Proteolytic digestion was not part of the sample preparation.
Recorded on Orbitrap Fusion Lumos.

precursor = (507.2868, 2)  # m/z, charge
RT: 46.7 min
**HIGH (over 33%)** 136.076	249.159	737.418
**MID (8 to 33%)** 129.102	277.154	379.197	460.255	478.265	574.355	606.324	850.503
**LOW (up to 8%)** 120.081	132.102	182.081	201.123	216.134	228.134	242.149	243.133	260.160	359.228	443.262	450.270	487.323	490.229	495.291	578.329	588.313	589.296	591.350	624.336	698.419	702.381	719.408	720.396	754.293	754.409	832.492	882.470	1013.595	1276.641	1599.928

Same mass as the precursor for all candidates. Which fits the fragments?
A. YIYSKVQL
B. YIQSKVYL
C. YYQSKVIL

(A)

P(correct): 0.99
Peak annotations:
m/z 132.10: y1
m/z 260.16: y2
m/z 359.23: y3
m/z 487.32: y4
m/z 574.36: y5
m/z 737.42: y6
m/z 850.50: y7
m/z 277.15: b2
m/z 754.41: b6
m/z 882.47: b7
m/z 242.15: y2-H2O
m/z 243.13: y2-NH3
m/z 719.41: y6-H2O
m/z 720.40: y6-NH3
m/z 832.49: y7-H2O
m/z 249.16: a2
m/z 216.13: int SK
m/z 228.13: int VQ
m/z 379.20: int YSK
m/z 443.26: int SKVQ
m/z 478.27: int YSKV
m/z 136.08: Imm-Y